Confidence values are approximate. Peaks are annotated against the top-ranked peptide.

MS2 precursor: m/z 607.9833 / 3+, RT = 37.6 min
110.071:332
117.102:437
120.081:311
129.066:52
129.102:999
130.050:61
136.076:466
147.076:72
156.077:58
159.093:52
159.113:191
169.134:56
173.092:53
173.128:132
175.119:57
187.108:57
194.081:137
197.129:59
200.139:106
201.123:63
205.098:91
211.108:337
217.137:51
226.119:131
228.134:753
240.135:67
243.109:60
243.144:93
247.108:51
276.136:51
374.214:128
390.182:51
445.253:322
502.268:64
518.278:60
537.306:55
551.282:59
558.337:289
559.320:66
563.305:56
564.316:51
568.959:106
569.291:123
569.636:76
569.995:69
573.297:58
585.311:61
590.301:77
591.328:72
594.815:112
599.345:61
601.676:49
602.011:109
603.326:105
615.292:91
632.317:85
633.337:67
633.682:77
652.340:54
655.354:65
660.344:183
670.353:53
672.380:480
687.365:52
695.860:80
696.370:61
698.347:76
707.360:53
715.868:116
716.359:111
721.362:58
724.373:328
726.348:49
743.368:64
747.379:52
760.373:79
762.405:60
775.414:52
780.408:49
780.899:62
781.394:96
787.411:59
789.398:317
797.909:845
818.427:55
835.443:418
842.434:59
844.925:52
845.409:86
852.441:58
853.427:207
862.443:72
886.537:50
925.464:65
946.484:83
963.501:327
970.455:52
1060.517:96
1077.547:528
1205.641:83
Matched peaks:
m/z 147.076: y1 +Q
m/z 374.214: y3 +RA
m/z 445.253: y4 +A
m/z 558.337: y5 +L
m/z 672.380: y6 +N
m/z 835.443: y7 +Y
m/z 963.501: y8 +Q
m/z 1077.547: y9 +N
m/z 1205.641: y10 +K
m/z 603.326: y10++
m/z 660.344: y11++ +N
m/z 695.860: y12++ +A
m/z 724.373: y13++ +G
m/z 797.909: y14++ +F
m/z 228.134: b2 +VQ
m/z 129.066: y1-H2O
m/z 130.050: y1-NH3
m/z 655.354: y6-NH3
m/z 1060.517: y9-NH3
m/z 594.815: y10-NH3++
m/z 789.398: y14-NH3++
m/z 853.427: y15-NH3++
m/z 211.108: b2-NH3
m/z 715.868: b13-H2O++
m/z 716.359: b13-NH3++
m/z 200.139: a2
m/z 205.098: int(FG)
m/z 243.109: int(NQ)
m/z 243.144: int(NK)
m/z 276.136: int(QF)
m/z 120.081: F immonium
m/z 136.076: Y immonium
Assignment: VQFGANKNQYNLARAQ
Estimated probability: 0.99
Modifications: none; Calculated mass: 1820.9282 Da; Precursor mass error: -0.1 ppm; Bond coverage: 13 of 15; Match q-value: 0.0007; Organism: Homo sapiens; Observed mass: 1820.928 Da

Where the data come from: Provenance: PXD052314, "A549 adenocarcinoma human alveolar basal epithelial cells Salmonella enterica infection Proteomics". The study's record names Escherichia coli and Homo sapiens. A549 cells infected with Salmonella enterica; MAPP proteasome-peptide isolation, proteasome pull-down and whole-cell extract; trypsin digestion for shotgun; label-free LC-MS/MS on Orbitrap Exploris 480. Conditions of this sample: strain: A549; material: cells. There was no protease digestion in this experiment. Peptides were fragmented with HCD and the spectra were recorded on Orbitrap Exploris 480.